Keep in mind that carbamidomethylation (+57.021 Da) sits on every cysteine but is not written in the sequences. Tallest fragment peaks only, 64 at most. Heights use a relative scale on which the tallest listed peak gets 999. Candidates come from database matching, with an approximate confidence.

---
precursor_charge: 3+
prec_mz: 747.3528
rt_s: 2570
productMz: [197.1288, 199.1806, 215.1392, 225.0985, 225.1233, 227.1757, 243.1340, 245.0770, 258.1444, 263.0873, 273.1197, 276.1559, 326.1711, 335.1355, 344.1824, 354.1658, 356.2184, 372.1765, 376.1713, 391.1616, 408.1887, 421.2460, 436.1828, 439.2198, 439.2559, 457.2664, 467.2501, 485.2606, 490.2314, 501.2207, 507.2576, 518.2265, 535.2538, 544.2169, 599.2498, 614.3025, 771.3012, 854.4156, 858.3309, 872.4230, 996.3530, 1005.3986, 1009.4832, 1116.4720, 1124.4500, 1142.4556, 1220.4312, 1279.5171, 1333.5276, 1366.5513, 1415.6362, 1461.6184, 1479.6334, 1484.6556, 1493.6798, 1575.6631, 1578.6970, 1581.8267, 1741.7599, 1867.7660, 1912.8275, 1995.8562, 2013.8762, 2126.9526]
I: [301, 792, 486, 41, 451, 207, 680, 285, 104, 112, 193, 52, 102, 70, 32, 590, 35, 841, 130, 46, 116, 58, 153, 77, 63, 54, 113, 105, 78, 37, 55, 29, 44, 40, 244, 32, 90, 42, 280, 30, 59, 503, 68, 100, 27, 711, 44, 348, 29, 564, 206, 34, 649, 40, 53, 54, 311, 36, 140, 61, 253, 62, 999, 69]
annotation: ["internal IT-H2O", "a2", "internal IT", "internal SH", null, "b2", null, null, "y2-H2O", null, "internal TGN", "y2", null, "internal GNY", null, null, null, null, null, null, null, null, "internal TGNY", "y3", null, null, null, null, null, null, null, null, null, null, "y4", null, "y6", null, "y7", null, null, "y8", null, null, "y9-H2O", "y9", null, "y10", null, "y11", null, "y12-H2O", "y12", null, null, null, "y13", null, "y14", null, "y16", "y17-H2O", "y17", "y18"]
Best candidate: IITGNYVLSHHFSGDCYEK, high, 99%
Modified residues: only the fixed ones; Share of listed intensity explained: 61%; Cleavages seen: 15 of 18; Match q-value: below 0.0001; Protein match: Glutamyl-tRNA(Gln) amidotransferase subunit A (gatA, A0A0B7GXQ5); Measured neutral mass: 2239.037 Da; Residues whose order the peaks leave open: G4-N5, G14-D15, E18-K19

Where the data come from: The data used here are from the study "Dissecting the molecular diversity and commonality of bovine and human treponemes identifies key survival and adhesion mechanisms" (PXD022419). Experimental condition: organism: Treponema phagedenis; material: cell pellet. Proteins were subjected to digestion with trypsin. Run on Q Exactive.